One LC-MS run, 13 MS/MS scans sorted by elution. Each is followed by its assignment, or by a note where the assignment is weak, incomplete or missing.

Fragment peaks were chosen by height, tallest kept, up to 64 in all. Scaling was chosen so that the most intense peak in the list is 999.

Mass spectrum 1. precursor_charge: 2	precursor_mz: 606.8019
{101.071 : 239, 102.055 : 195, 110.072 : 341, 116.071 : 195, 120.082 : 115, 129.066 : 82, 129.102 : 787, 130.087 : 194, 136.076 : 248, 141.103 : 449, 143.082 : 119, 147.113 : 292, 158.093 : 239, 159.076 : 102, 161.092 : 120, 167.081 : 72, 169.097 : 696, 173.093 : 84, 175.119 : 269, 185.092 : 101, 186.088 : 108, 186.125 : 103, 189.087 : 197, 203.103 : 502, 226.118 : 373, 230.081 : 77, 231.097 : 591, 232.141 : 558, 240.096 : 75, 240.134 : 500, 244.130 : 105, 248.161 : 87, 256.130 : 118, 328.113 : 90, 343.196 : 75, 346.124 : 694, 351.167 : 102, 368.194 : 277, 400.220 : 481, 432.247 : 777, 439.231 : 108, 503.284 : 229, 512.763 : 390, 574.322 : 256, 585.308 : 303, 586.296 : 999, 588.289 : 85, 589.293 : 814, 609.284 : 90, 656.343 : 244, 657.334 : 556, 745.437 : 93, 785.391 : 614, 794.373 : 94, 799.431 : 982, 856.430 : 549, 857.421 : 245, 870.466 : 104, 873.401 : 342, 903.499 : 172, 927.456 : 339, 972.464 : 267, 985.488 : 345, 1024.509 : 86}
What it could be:
1. TSPAAQAPAAN[Deamidated]GR	near certain, 98%
Assigned peaks: 101.071 immonium Q; 158.093 y1-NH3; 161.092 a2; 175.119 y1; 189.087 b2; 232.141 y2; 240.134 internal PAA; 256.130 internal SPA; 368.194 internal PAAQ; 439.231 internal PAAQA; 512.763 y11++; 586.296 y6; 657.334 y7; 785.391 y8; 856.430 y9

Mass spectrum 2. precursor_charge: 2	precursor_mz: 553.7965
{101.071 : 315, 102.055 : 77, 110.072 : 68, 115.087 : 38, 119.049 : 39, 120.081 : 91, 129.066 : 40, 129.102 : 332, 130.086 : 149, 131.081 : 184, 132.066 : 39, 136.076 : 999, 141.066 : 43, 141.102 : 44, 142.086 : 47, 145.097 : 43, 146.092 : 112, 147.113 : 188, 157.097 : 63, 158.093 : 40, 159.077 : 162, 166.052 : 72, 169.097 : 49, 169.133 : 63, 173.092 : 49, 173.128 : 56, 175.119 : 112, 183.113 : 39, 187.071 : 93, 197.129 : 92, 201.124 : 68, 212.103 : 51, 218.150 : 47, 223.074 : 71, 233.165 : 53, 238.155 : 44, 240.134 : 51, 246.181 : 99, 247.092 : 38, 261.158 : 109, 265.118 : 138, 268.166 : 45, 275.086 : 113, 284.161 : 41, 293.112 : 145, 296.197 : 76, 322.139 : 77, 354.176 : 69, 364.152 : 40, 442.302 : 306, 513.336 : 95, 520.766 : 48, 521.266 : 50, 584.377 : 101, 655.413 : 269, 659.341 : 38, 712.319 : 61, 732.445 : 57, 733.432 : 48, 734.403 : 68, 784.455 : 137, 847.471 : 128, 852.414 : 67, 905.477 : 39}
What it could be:
1. SAYEAAAPVVK selected as M+1	near certain, 99%
Assigned peaks: 102.055 immonium E; 129.102 y1-H2O; 130.086 y1-NH3; 131.081 a2; 136.076 immonium Y; 141.066 b2-H2O; 141.102 internal AP-CO; 147.113 y1; 159.077 b2; 169.097 internal AP; 169.133 internal PV-CO; 197.129 internal PV; 240.134 internal AAP; 246.181 y2; 265.118 internal YE-CO; 268.166 internal APV; 293.112 internal YE; 296.197 internal PVV; 322.139 b3; 364.152 internal AYE; 442.302 y4; 513.336 y5; 584.377 y6; 655.413 y7; 784.455 y8

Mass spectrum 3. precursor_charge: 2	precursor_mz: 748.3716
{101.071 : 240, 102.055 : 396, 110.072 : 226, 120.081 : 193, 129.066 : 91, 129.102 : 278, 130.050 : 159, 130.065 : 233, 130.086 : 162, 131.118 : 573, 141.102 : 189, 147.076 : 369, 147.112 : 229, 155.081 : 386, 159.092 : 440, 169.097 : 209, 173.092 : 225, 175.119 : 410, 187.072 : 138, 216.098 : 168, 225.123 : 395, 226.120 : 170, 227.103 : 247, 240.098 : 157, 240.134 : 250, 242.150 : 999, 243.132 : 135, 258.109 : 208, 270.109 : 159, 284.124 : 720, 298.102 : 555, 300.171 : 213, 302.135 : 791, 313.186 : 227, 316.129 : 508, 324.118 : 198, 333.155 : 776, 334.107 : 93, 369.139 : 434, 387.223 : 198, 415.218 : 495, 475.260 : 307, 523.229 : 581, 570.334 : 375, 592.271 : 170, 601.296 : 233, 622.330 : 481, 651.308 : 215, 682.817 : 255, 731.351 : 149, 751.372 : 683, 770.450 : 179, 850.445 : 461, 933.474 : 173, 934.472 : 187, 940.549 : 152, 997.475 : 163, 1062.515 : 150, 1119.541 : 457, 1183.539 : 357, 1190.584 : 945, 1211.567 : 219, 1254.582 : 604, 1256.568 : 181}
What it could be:
1. IQAGEM[Oxidation]VEFGSGVR	very likely, 90%
Assigned peaks: 101.071 immonium Q; 102.055 immonium E; 120.081 immonium F; 175.119 y1; 225.123 b2-NH3; 240.098 internal AGE-H2O; 242.150 b2; 258.109 internal AGE; 313.186 b3; 334.107 internal GEM[Oxidation]; 475.260 y5; 592.271 y11++; 622.330 y6; 682.817 y13-H2O++; 751.372 y7; 850.445 y8; 933.474 y9-CH4SO; 934.472 y9-CH4SO isotope; 997.475 y9; 1062.515 y10-CH4SO; 1119.541 y11-CH4SO; 1183.539 y11; 1190.584 y12-CH4SO; 1254.582 y12

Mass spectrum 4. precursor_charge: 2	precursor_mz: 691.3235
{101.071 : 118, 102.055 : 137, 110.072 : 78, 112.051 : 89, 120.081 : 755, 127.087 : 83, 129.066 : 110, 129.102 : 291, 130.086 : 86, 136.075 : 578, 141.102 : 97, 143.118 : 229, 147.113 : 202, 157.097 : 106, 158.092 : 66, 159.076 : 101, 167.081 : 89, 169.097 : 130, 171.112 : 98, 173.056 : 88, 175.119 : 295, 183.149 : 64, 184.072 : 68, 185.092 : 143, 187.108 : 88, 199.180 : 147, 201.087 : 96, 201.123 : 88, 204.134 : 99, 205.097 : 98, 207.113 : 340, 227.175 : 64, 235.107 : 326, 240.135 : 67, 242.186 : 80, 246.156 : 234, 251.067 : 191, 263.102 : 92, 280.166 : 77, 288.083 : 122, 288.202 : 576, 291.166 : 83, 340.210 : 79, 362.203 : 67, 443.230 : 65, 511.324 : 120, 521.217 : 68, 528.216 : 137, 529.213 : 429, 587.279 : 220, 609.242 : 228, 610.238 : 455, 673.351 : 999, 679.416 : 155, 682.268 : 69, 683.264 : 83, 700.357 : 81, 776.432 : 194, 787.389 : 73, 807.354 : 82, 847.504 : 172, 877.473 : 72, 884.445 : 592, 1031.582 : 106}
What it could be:
1. YAFDPSLPEDAR selected as M+1	near certain, 99%
Assigned peaks: 102.055 immonium E; 120.081 immonium F; 136.075 immonium Y; 158.092 y1-NH3; 175.119 y1; 207.113 a2; 235.107 b2; 246.156 y2; 587.279 y5; 700.357 y6; 787.389 y7; 884.445 y8

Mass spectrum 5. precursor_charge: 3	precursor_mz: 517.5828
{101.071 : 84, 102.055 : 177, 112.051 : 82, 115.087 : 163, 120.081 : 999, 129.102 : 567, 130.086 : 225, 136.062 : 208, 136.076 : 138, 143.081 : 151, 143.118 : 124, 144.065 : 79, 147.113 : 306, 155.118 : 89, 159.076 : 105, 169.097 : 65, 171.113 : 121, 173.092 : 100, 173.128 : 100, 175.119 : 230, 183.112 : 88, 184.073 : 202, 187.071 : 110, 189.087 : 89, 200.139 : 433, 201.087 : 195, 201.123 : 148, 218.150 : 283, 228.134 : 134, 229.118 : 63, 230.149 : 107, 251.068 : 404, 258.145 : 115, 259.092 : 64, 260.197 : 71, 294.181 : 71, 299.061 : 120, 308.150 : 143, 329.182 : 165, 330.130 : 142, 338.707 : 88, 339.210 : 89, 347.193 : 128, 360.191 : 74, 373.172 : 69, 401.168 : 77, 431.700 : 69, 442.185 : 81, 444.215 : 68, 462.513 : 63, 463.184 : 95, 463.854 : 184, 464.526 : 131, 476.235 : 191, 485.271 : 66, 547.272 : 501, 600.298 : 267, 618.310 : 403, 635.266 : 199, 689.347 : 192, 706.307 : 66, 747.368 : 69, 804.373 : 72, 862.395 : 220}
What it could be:
1. [Carbamidomethyl]-GLKEDFDAAAEEAK	likely, 65%
2. GLKE[Carbamidomethyl]DFDAAAEEAK	long shot, 5%
Assigned peaks (top candidate): 102.055 immonium E; 115.087 internal AA-CO; 120.081 immonium F; 129.102 y1-H2O; 130.086 y1-NH3; 143.081 internal AA; 147.113 y1; 159.076 internal DA-CO; 173.092 internal AE-CO; 187.071 internal DA; 200.139 a2; 201.087 internal AE; 201.123 y2-NH3; 218.150 y2; 228.134 b2; 230.149 internal KE-CO; 258.145 internal KE; 259.092 internal EE; 329.182 y3-H2O; 330.130 internal AEE; 347.193 y3; 373.172 internal KED; 401.168 internal AAEE; 431.700 b7++; 476.235 y4; 485.271 b4; 547.272 y5; 600.298 b5; 618.310 y6; 689.347 y7; 747.368 b6; 804.373 y8; 862.395 b7

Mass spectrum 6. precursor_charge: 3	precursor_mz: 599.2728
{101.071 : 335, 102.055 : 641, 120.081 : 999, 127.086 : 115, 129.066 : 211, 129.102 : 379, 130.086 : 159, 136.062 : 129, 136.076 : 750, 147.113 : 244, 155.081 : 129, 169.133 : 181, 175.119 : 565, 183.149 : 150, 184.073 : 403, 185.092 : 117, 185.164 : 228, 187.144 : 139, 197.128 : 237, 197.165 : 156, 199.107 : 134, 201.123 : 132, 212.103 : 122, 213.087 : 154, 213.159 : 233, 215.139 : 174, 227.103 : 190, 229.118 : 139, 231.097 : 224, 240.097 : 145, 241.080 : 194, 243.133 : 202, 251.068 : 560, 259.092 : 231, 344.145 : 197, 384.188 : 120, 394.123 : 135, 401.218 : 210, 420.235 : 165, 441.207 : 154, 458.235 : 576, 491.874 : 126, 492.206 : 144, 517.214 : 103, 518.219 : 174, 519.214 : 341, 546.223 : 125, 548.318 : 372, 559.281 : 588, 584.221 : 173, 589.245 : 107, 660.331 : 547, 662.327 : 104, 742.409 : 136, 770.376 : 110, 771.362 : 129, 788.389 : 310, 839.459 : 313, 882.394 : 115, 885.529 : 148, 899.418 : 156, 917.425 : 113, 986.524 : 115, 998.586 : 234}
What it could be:
1. EELDDYLEQTTGPER selected as M+1	near certain, 99%
Assigned peaks: 101.071 immonium Q; 102.055 a1; 136.076 immonium Y; 175.119 y1; 231.097 a2; 241.080 b2-H2O; 259.092 b2; 344.145 internal LDD; 384.188 y3-NH3; 394.123 internal DDY; 401.218 y3; 441.207 y4-NH3; 458.235 y4; 559.281 y5; 584.221 b5-H2O; 660.331 y6; 770.376 y7-H2O; 771.362 y7-NH3; 788.389 y7; 899.418 y8-H2O; 917.425 y8

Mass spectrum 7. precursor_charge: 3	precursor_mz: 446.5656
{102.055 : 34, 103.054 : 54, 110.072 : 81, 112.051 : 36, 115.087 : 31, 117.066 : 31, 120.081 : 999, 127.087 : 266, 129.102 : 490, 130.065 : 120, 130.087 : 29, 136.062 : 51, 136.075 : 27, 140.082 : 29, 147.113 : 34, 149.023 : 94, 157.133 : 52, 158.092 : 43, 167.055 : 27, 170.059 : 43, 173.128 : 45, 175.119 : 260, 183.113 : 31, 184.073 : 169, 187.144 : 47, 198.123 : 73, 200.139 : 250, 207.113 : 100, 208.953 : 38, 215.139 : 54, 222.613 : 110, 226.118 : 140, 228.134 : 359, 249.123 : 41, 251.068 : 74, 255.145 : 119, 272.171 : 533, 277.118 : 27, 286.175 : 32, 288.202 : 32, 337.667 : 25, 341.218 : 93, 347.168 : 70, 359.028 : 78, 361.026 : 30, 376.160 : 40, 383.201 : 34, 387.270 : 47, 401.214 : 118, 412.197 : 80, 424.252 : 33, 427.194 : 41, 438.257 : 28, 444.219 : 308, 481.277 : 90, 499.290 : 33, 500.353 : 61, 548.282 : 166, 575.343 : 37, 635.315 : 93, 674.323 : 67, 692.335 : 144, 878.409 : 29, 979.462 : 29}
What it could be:
1. [Carbamidomethyl]-VAITGFGSFEPR	likely, 70%
Assigned peaks: 102.055 immonium E; 120.081 immonium F; 129.102 a1; 158.092 y1-NH3; 175.119 y1; 187.144 internal IT-CO; 200.139 a2; 215.139 internal IT; 228.134 b2; 249.123 internal FE-CO; 255.145 y2-NH3; 272.171 y2; 277.118 internal FE; 286.175 internal AIT; 337.667 y6-H2O++; 341.218 b3; 383.201 y3-H2O; 401.214 y3; 424.252 b4-H2O; 481.277 b5-H2O; 499.290 b5; 548.282 y4; 635.315 y5; 674.323 y6-H2O; 692.335 y6; 878.409 y8-H2O; 979.462 y9-H2O

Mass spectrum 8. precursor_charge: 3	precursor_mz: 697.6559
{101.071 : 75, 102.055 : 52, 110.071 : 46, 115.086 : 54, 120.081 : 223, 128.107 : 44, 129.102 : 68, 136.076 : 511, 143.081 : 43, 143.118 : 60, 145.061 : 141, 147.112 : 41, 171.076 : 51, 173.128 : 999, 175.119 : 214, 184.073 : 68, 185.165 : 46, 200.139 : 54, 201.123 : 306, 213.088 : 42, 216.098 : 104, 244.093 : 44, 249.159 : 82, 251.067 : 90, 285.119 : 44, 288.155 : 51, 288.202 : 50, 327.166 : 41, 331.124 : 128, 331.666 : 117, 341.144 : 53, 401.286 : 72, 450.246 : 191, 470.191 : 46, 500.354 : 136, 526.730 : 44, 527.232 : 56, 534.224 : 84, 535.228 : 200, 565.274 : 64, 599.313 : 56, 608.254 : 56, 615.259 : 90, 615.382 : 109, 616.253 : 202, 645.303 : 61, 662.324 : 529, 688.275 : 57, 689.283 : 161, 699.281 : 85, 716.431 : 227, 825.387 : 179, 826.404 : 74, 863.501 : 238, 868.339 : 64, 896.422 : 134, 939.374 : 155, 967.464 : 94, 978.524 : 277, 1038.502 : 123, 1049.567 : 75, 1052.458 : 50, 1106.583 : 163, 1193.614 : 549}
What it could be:
1. LYDEEM[Oxidation]AAIAAAYPDQFR selected as M+1	near certain, 99%
Assigned peaks: 101.071 immonium Q; 102.055 immonium E; 120.081 immonium F; 136.076 immonium Y; 175.119 y1; 249.159 a2; 331.666 y5++; 341.144 internal PDQ; 450.246 y3; 565.274 y4; 645.303 y5-NH3; 662.324 y5; 825.387 y6; 868.339 b7; 896.422 y7; 939.374 b8; 967.464 y8; 1038.502 y9; 1052.458 b9

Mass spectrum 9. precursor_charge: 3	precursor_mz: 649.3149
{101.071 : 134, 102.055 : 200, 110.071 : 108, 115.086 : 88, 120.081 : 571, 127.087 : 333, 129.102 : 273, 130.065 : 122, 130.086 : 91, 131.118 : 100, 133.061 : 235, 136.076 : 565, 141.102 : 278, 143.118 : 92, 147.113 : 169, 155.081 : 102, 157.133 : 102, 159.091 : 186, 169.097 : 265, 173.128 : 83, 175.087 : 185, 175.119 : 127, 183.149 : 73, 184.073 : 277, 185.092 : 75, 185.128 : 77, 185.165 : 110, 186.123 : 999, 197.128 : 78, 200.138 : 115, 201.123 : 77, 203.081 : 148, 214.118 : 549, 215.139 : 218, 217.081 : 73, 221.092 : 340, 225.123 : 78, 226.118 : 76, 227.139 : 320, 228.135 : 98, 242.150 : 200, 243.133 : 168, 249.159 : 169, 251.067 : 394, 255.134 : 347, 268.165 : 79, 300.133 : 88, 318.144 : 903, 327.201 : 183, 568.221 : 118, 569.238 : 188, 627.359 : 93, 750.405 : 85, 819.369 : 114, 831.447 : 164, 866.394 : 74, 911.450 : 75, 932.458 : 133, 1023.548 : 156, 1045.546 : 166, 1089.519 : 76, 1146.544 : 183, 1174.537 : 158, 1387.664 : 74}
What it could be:
1. NVLQGTDEEEFRPIPW[Oxidation]	toss-up, 40%
Assigned peaks: 101.071 immonium Q; 102.055 immonium E; 120.081 immonium F; 159.091 immonium W; 186.123 a2; 203.081 y1-H2O; 214.118 b2; 221.092 y1; 300.133 y2-H2O; 318.144 y2; 327.201 b3; 831.447 y6; 1089.519 y8

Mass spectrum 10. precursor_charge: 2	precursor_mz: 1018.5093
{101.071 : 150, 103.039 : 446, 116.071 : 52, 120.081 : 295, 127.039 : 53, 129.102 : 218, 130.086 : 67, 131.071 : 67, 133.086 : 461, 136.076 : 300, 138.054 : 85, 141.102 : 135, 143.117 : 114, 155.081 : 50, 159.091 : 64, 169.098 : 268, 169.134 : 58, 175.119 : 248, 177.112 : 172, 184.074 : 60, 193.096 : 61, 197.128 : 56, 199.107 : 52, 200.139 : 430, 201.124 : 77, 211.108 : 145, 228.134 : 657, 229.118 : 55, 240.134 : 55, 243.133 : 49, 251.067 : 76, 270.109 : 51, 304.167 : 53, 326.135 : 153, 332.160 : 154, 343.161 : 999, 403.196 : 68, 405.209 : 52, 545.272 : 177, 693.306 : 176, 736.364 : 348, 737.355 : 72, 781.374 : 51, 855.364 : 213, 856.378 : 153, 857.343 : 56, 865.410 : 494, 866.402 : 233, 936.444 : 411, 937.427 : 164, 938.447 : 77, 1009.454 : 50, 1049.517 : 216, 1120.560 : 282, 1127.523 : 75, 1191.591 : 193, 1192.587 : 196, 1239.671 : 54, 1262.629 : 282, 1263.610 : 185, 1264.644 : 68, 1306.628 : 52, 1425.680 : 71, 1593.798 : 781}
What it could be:
1. NIDVPAYAAALAPYAETER selected as M+1	near certain, 99%
Assigned peaks: 136.076 immonium Y; 141.102 internal PA-CO; 169.098 internal PA; 169.134 internal VP-CO; 175.119 y1; 197.128 internal VP; 200.139 a2; 201.124 internal ID-CO; 211.108 b2-NH3; 228.134 b2; 229.118 internal ID; 304.167 y2; 326.135 b3-NH3; 332.160 internal PAY; 343.161 b3; 403.196 internal PAYA; 405.209 y3; 545.272 internal PAYAAA; 865.410 y7; 936.444 y8; 1049.517 y9; 1120.560 y10; 1191.591 y11; 1192.587 y11 isotope; 1262.629 y12; 1425.680 y13; 1593.798 y15

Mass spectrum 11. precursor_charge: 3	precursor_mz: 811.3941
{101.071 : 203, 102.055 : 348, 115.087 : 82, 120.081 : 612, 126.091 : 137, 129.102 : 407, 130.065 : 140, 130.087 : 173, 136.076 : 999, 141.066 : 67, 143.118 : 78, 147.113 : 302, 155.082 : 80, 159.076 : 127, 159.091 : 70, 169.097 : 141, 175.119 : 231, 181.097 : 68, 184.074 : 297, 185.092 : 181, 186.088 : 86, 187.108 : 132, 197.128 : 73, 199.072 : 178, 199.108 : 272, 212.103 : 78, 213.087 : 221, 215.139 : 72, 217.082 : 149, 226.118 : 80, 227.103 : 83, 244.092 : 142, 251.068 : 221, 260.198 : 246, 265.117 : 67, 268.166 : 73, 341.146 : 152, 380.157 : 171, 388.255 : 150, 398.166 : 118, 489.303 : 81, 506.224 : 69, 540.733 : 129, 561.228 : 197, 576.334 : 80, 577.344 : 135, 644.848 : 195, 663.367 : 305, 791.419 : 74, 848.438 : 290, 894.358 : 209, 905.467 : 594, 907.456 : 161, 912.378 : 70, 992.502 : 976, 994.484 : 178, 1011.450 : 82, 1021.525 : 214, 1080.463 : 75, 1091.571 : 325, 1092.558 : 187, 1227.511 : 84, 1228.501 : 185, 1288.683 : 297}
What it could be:
1. EAGTGYFDAVSEIVSGGQSSTGALK selected as M+1	near certain, 99%
Assigned peaks: 101.071 immonium Q; 102.055 a1; 120.081 immonium F; 129.102 y1-H2O; 130.087 y1-NH3; 136.076 immonium Y; 141.066 internal GT-H2O; 147.113 y1; 159.076 internal GT; 169.097 internal VS-H2O; 186.088 internal GQ; 187.108 internal VS; 199.072 internal SE-H2O; 217.082 internal SE; 260.198 y2; 341.146 b4-H2O; 388.255 y4; 398.166 b5-H2O; 489.303 y5; 561.228 b6-H2O; 576.334 y6; 663.367 y7; 791.419 y8; 848.438 y9; 894.358 b9-H2O; 905.467 y10; 912.378 b9; 992.502 y11; 1011.450 b10; 1080.463 b11-H2O; 1091.571 y12; 1227.511 b12

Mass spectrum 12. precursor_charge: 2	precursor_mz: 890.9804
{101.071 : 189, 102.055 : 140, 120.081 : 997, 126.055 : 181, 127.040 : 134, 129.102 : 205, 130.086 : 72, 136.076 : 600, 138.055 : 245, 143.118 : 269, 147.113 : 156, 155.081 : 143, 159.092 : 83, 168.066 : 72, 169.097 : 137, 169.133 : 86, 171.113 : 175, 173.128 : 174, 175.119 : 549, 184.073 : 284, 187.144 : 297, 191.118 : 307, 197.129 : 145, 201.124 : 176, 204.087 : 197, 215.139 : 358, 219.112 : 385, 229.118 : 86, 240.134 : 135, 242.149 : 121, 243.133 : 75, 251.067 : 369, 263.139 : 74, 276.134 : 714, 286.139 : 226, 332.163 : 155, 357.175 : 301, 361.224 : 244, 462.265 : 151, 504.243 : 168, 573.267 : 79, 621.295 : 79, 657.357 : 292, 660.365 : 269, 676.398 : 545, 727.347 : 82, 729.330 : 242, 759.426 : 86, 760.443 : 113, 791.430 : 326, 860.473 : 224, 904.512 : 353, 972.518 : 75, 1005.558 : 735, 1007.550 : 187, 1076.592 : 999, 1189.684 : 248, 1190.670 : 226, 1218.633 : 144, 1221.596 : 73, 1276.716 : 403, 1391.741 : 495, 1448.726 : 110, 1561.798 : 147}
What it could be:
1. FAGLDSLATIDTITSVR selected as M+1	near certain, 99%
Assigned peaks: 120.081 immonium F; 143.118 internal GL-CO; 171.113 internal GL; 173.128 internal SL-CO; 175.119 y1; 187.144 internal TI-CO; 191.118 a2; 197.129 internal TI-H2O; 201.124 internal SL; 215.139 internal TI; 219.112 b2; 229.118 internal LD; 242.149 internal AGL; 276.134 b3; 286.139 internal GLD; 357.175 internal AGLD; 361.224 y3; 462.265 y4; 504.243 b5; 573.267 b6-H2O; 676.398 y6; 791.430 y7; 904.512 y8; 1005.558 y9; 1076.592 y10; 1189.684 y11; 1276.716 y12; 1391.741 y13

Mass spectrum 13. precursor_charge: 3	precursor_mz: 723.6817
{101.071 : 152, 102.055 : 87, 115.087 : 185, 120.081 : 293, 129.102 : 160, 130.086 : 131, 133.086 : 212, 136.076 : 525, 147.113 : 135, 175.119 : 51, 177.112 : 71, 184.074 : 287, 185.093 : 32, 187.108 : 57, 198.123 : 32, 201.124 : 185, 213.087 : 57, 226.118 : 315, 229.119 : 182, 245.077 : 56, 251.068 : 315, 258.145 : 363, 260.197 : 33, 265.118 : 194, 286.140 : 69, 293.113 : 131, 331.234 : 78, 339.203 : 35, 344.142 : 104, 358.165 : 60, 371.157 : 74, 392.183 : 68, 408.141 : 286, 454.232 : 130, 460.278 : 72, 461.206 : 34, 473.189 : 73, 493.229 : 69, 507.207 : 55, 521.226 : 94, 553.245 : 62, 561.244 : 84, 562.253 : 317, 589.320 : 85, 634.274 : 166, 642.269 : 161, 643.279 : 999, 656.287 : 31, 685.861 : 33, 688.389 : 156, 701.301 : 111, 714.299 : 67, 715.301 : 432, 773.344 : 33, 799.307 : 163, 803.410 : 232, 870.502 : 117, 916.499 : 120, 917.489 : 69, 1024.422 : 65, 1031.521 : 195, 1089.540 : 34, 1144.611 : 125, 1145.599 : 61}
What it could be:
1. YEDLYDPQLDLDVEEALK selected as M+1	near certain, 99%
Assigned peaks: 101.071 immonium Q; 102.055 immonium E; 129.102 y1-H2O; 130.086 y1-NH3; 136.076 immonium Y; 147.113 y1; 260.197 y2; 265.118 a2; 293.113 b2; 331.234 y3; 339.203 internal PQL; 392.183 internal DLY; 408.141 b3; 454.232 internal DPQL; 460.278 y4; 473.189 internal DVEE; 493.229 a4; 507.207 internal DLYD; 521.226 b4; 589.320 y5; 688.389 y6; 799.307 b6; 803.410 y7; 916.499 y8; 1024.422 b8; 1031.521 y9; 1144.611 y10

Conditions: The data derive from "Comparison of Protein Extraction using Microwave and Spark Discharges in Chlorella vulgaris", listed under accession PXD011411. The sample was obtained from Chlorella vulgaris. Conditions of this sample: material: whole cells; treatment: spark discharge; extract: pellet; time: directly processed. Enzyme: trypsin. Measured on Q Exactive (HCD).